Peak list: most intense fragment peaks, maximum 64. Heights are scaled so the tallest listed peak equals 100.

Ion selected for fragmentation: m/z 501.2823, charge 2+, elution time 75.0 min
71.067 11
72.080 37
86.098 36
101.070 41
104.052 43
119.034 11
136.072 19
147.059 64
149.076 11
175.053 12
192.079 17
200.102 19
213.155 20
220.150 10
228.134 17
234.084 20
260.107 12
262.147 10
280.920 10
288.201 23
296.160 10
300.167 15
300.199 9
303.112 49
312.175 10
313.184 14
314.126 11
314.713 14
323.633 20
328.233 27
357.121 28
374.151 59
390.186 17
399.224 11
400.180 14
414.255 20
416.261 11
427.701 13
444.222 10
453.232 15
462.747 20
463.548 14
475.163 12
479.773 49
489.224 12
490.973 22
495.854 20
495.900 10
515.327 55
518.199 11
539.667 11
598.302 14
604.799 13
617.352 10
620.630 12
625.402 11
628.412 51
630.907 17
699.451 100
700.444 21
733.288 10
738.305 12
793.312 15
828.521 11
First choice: [+43.0058]-MQAIVQLR (very likely)
Mods: carbamylation on the N-terminus
Elemental formula: C42H76N14O12S
Calculated mass: 1000.5488 Da
Explained intensity: 51%
Backbone bonds with an ion: 6 of 7
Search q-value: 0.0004
Protein: Large ribosomal subunit protein uL30 (rpl30P, I3R7N8)
Location: 1-8
Observed mass: 1000.550 Da
Order taken from the database: L7-R8
Fragment annotation: y2 288.201, y3 416.261, y4 515.327, y5 628.412, y5^2 314.713, y6 699.451, y7^2 414.255, b1 175.053, b2 303.112, b3 374.151, b3-NH3 357.121, a1 147.059, internal QA 200.102, internal VQ 228.134, internal QAI 313.184, immonium V 72.080, immonium L/I 86.098, immonium Q 101.070, immonium M 104.052

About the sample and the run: The sample comes from Haloferax mediterranei ATCC 33500. The sample: strain: R-4 (ATCC 33500); material: membrane fraction (detergent micelles); genotype: wild type; treatment: anaerobic with 50 mM nitrate (denitrifying); time: 6 days anaerobic incubation; medium: 20% salt water with 0.5% yeast extract; extract: Triton X-100 solubilised membrane proteins; method: reversed-phase peptide LC, positive ESI QTOF, Auto MS/MS. The digestion used trypsin. Fragmentation was carried out by CID.